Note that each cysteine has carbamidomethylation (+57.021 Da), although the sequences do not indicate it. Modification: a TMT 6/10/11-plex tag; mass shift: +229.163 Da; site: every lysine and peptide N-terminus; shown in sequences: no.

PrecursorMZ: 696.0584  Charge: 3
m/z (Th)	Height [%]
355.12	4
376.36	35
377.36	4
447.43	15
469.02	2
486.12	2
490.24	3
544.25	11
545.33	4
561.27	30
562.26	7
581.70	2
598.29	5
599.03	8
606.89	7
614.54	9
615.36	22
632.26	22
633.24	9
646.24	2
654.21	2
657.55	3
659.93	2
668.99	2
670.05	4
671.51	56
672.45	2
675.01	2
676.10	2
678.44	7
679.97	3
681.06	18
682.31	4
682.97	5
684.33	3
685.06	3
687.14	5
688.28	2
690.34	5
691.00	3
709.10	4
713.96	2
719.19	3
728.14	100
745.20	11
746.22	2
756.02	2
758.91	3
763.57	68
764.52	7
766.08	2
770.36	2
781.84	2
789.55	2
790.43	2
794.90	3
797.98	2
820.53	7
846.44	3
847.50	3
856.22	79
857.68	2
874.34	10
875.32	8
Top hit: MEPSSLPQEIIANAK
Match confidence: 99%
Modifications: only the fixed ones | Calculated mass: 2085.1546 Da | Intensity explained: 70% | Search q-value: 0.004 | Source protein: Voltage-dependent R-type calcium channel subunit alpha-1E (Cacna1e, Q61290) | Protein positions: 1905-1919 | Taxon: Mus musculus | Order not fixed by the main ion series: M1-E2, P3-L6, P7-I10
Assignments:
376.36 → y1
447.43 → y2
561.27 → y3
632.26 → y4
745.20 → y5
490.24 → b2
874.34 → b6
671.51 → b10^2
728.14 → b11^2
763.57 → b12^2
856.22 → b14^2
544.25 → y3-17
377.36 → y1 M+1
545.33 → y3-17 M+1
562.26 → y3 M+1
633.24 → y4 M+1
746.22 → y5 M+1

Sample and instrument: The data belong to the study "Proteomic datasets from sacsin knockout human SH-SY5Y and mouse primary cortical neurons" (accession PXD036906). The material is from Mus musculus. Digestion was done with trypsin. The fragmentation method was CID. Fragments were measured at unit resolution, so match them within 0.5 m/z.